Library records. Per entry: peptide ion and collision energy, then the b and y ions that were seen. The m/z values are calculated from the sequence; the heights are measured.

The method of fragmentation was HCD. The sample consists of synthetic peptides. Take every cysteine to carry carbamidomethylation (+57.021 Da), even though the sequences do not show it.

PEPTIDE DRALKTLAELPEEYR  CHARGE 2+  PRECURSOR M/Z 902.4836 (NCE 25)
175.119 (96) [y1]
272.135 (54) [b2]
338.182 (330) [y2]
467.225 (96) [y3]
693.320 (36) [y5]
806.404 (150) [y6]
844.970 (999) [y14^2]
998.563 (135) [b9]
1111.647 (45) [b10]
1337.742 (50) [b12]
1466.785 (50) [b13]

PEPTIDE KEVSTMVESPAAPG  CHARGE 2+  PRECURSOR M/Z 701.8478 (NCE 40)
173.092 (999) [y2]
244.129 (59) [y3]
258.145 (30) [b2]
357.213 (38) [b3]
444.245 (21) [b4]
496.242 (6) [b9^2]
545.293 (23) [b5]
676.333 (83) [b6]
775.402 (47) [b7]
904.444 (33) [b8]
991.477 (45) [b9]
1159.566 (8) [b11]

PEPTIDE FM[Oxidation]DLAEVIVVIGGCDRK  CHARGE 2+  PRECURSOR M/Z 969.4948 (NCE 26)
147.113 (162) [y1]
303.214 (123) [y2]
410.138 (178) [b3]
523.222 (260) [b4]
594.259 (145) [b5]
692.314 (763) [y6]
723.302 (223) [b6]
764.929 (217) [y14^2]
805.398 (551) [y7]
822.370 (315) [b7]
904.467 (691) [y8]
935.454 (199) [b8]
1003.535 (838) [y9]
1034.523 (192) [b9]
1116.619 (999) [y10]
1215.688 (655) [y11]
1344.730 (422) [y12]
1415.767 (381) [y13]
1643.879 (244) [y15]

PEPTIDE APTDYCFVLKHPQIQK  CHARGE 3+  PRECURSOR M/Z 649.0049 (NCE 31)
147.113 (332) [y1]
169.097 (343) [b2]
270.145 (46) [b3]
275.171 (68) [y2]
375.716 (81) [y6^2]
613.367 (585) [y5]
699.390 (163) [y11^2]
750.426 (302) [y6]
780.921 (369) [y12^2]
838.435 (410) [y13^2]
878.521 (93) [y7]
888.959 (999) [y14^2]
937.485 (171) [y15^2]
991.605 (128) [y8]

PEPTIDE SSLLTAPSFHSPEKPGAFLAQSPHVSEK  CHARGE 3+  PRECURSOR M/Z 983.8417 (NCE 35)
147.113 (129) [y1]
175.071 (129) [b2]
288.155 (508) [b3]
363.187 (313) [y3]
401.239 (121) [b4]
462.256 (199) [y4]
502.287 (92) [b5]
599.315 (131) [y5]
613.314 (56) [b12^2]
696.367 (655) [y6]
734.383 (71) [y14^2]
783.400 (299) [y7]
911.458 (256) [y8]
954.994 (71) [y18^2]
982.495 (335) [y9]
984.515 (999) [b19^2]
1095.579 (172) [y10]
1189.100 (259) [y22^2]
1224.619 (150) [y23^2]
1242.648 (132) [y11]
1275.143 (90) [y24^2]
1467.759 (470) [y14]
1821.949 (109) [y17]

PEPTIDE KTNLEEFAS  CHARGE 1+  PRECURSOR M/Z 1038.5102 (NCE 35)
177.087 (59) [y2]
230.150 (286) [b2]
324.155 (101) [y3]
344.193 (554) [b3]
453.198 (79) [y4]
457.277 (752) [b4]
582.241 (32) [y5]
586.320 (964) [b5]
715.362 (999) [b6]
862.430 (664) [b7]
933.468 (547) [b8]

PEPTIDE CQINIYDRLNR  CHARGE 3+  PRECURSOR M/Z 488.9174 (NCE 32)
175.119 (112) [y1]
279.677 (218) [y4^2]
289.096 (191) [b2]
289.162 (17) [y2]
337.191 (31) [y5^2]
402.181 (29) [b3]
402.246 (34) [y3]
418.722 (167) [y6^2]
475.264 (159) [y7^2]
516.224 (9) [b4]
532.286 (662) [y8^2]
558.347 (30) [y4]
588.828 (999) [y9^2]
629.308 (5) [b5]
652.857 (186) [y10^2]
673.374 (4) [y5]
836.437 (7) [y6]
949.521 (3) [y7]
1063.564 (3) [y8]

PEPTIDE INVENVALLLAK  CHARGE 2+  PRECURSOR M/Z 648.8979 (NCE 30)
147.113 (778) [y1]
218.150 (999) [y2]
327.203 (590) [b3]
331.234 (470) [y3]
444.318 (232) [y4]
456.245 (63) [b4]
853.478 (523) [b8]
966.562 (529) [b9]
1079.646 (194) [b10]
1150.683 (85) [b11]

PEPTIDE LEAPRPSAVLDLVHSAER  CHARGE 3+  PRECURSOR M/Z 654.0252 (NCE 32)
175.119 (123) [y1]
243.134 (264) [b2]
300.148 (528) [y5^2]
304.162 (16) [y2]
314.171 (61) [b3]
349.683 (137) [y6^2]
375.199 (88) [y3]
376.208 (10) [b7^2]
406.225 (132) [y7^2]
411.727 (46) [b8^2]
461.261 (91) [b9^2]
462.231 (491) [y4]
463.738 (78) [y8^2]
517.803 (36) [b10^2]
520.280 (85) [y9^2]
567.325 (48) [b5]
569.814 (18) [y10^2]
575.317 (273) [b11^2]
599.290 (999) [y5]
631.859 (57) [b12^2]
681.393 (9) [b13^2]
697.375 (39) [y13^2]
698.358 (380) [y6]
749.922 (54) [b14^2]
751.410 (15) [b7]
793.438 (37) [b15^2]
811.442 (147) [y7]
822.447 (234) [b8]
823.952 (118) [y15^2]
859.471 (230) [y16^2]
921.515 (339) [b9]
923.992 (151) [y17^2]
926.469 (274) [y8]
1034.599 (67) [b10]
1039.553 (105) [y9]
1149.626 (594) [b11]
1262.710 (186) [b12]
1361.779 (175) [b13]
1393.743 (13) [y13]